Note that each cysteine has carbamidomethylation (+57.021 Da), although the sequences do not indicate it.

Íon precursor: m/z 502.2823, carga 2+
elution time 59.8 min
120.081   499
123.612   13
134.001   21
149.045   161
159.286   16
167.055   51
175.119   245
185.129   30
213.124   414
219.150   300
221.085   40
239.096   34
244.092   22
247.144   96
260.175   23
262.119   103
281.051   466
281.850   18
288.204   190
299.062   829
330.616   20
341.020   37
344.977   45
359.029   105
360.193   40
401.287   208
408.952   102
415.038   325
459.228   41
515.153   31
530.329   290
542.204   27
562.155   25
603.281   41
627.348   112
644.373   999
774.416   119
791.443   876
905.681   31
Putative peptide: (ac)-AVFNEILR
Confidence: 99%
Modifications: acetylation on the N-terminus
Elemental formula: C46H74N12O13
Monoisotopic mass: 1002.5498 Da
Precursor mass error: +0.2 ppm
From protein: HCLS1-binding protein 3 (HS1BP3, Q53T59)
Organism: Homo sapiens
Order not shown by the fragments: A1-V2
Fragment assignments: immonium F at 120.081, y1 at 175.119, a2 at 185.129, b2 at 213.124, VF-CO internal at 219.150, NE internal at 244.092, VF internal at 247.144, FN internal at 262.119, y2 at 288.204, b3 at 360.193, y3 at 401.287, y4 at 530.329, b5 at 603.281, y5-NH3 at 627.348, y5 at 644.373, y6-NH3 at 774.416, y6 at 791.443

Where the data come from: The biological source of the sample is Homo sapiens. Proteins were digested with trypsin. Fragmentation: HCD.